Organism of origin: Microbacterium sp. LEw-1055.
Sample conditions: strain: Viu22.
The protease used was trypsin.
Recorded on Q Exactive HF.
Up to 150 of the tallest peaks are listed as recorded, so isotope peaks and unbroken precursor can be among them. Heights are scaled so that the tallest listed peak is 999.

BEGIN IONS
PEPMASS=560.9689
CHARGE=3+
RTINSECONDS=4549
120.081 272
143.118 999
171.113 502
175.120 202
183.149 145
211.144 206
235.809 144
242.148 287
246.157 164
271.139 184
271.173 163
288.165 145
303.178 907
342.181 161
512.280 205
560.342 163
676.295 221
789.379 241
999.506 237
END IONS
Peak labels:
ion	m/z
y3 +ARG	303.178
y6 +EED	676.295
y7 +I	789.379
y9 +PL	999.506
b2 +AV	171.113
b3 +A	242.148
b7	512.280
a2	143.118
internal-PL-CO	183.149
internal-PL	211.144
internal-AAAG	271.139
Top hit: AVAAAGAVAPLIEEDARG, probability 90%
Elemental formula: C72H121N21O25
Error: +0.4 ppm
Cleavages seen: 7 of 17
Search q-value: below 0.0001
Neutral mass: 1679.885 Da